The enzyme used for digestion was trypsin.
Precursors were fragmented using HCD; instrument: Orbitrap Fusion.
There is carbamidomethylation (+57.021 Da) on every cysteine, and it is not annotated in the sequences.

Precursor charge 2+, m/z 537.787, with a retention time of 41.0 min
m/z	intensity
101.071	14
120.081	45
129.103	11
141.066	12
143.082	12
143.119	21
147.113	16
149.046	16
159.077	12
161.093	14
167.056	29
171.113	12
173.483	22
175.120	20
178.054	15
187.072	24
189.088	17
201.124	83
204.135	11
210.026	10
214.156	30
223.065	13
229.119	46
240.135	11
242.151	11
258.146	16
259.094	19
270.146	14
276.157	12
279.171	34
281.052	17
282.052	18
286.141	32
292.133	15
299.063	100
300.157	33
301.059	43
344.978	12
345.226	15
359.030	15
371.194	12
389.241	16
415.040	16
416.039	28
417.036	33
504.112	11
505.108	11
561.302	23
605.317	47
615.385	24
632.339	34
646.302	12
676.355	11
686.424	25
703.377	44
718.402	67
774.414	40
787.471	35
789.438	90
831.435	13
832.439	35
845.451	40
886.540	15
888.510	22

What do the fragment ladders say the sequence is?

Precursor (2+) at m/z 537.787: neutral mass 1073.559 Da.

The y series is read from the C-terminus and starts from water plus a proton (19.018):
y1 147.113: +128.095 = K
y2 276.157: +129.044 = E
y3 389.241: +113.084 = L/I
y5 605.317: +216.076 = a gap that fits D + T, or E + S (order open)
y6 718.402: +113.085 = L/I
y7 789.438: +71.036 = A
y8 888.510: +99.072 = V
Gap between the last y ion and the whole peptide (MH+): 186.06 = a gap that fits A + D, or E + G (order open)

b ladder, starting at 1.007 for a proton, read from the N-terminus:
b? 187.072: +186.065 = a gap that fits W, or A + D, or E + G (order open)
b? 286.141: +99.069 = V

These steps get as far as {186.065}VAL{216.076}LEK, leaving the gaps open. L stands for leucine or isoleucine, which have the same mass.

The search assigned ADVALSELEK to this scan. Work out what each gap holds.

AD accounts for the 186.065 gap (calc. 186.064).
SE accounts for the 216.076 gap (calc. 216.075).
Calculated mass 1073.560 Da; observed 1073.559 Da.

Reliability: very high, 99%
Ions assigned: 129.103 is y1-H2O, 147.113 is y1, 159.077 is a2, 187.072 is b2, 258.146 is a3, 276.157 is y2, 286.141 is b3, 389.241 is y3, 605.317 is y5, 718.402 is y6, 789.438 is y7, 888.510 is y8
Probably mixed in: TSVTAGLAAVGK [z=2] - 189.088 is b2, 204.135 is y2, 615.385 is y7, 686.424 is y8, 787.471 is y9, 886.540 is y10